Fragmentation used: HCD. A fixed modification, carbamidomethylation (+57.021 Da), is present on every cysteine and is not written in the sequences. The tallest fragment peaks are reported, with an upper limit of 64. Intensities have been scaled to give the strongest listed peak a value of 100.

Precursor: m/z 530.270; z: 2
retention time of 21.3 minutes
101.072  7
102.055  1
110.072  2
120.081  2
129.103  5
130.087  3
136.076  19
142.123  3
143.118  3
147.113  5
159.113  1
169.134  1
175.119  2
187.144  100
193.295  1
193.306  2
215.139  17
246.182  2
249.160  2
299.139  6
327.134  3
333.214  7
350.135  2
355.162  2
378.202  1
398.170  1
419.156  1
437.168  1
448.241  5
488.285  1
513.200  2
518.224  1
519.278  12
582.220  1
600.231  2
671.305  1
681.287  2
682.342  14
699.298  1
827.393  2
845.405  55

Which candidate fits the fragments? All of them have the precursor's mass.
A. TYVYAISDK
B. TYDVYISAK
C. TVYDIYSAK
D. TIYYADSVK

Choice D (TIYYADSVK). Matched b and y ions: 1 for A, 1 for B, 1 for C and 9 for D.

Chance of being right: 99%
Peaks accounted for:
a2+ 187.144
y7+ 845.405
imm Y 136.076
b2+ 215.139
y6+ 682.342
y5+ 519.278
y3+ 333.214
int. YY-CO 299.139
y1+ 147.113
y4+ 448.241
y1-H2O+ 129.103
int. YY 327.134
y1-NH3+ 130.087
y2+ 246.182
y7-H2O+ 827.393
int. YAD 350.135
int. YYAD 513.200
b3+ 378.202
int. YADS 437.168
int. YYA 398.170